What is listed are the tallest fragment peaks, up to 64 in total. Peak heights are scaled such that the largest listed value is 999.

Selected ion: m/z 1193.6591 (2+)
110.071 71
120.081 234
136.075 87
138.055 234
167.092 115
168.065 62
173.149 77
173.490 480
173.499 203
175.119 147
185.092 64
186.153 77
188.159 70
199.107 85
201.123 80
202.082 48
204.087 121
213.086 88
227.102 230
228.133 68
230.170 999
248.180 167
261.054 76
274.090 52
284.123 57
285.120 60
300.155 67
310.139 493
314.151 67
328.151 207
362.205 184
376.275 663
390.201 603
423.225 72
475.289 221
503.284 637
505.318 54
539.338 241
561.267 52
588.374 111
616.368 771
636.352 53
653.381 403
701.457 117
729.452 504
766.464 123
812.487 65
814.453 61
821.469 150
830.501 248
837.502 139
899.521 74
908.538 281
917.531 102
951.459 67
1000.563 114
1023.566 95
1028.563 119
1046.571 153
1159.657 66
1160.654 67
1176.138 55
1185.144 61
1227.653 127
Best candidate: [+229.1629]-C[+57.0215]LLLTSELGFDAAINYK[+229.1629] [99%]
PTMs: a TMT 6/10/11-plex tag on the N-terminus, carbamidomethylation on C1 and a TMT 6/10/11-plex tag on K17
Theoretical neutral mass: 2385.3020 Da
Error: +0.7 ppm
Matched intensity: 65%
Backbone bonds with an ion: 15 of 16
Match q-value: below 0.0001
Observed mass: 2385.304 Da
Peak assignments:
y1	376.275
y2	539.338
y3	653.381
y4	766.464
y5	837.502
y6	908.538
y7	1023.566
y9	1227.653
b1	390.201
b2	503.284
b3	616.368
b4	729.452
b5	830.501
b6	917.531
b7	1046.571
b8	1159.657
y3-NH3	636.352
b5-H2O	812.487
b6-H2O	899.521
b7-H2O	1028.563
a1	362.205
a2	475.289
a3	588.374
a4	701.457
parent-NH3^2	1185.144
int IN	228.133
int ELG	300.155
imm F	120.081
imm Y	136.075
tag ion	230.170
b8+i	1160.654

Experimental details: Source organism: Sus scrofa domesticus. Conditions of this sample: strain: Large White; material: myocardial tissue. Digest: trypsin. The spectra come from Orbitrap Fusion, and fragmentation was by HCD.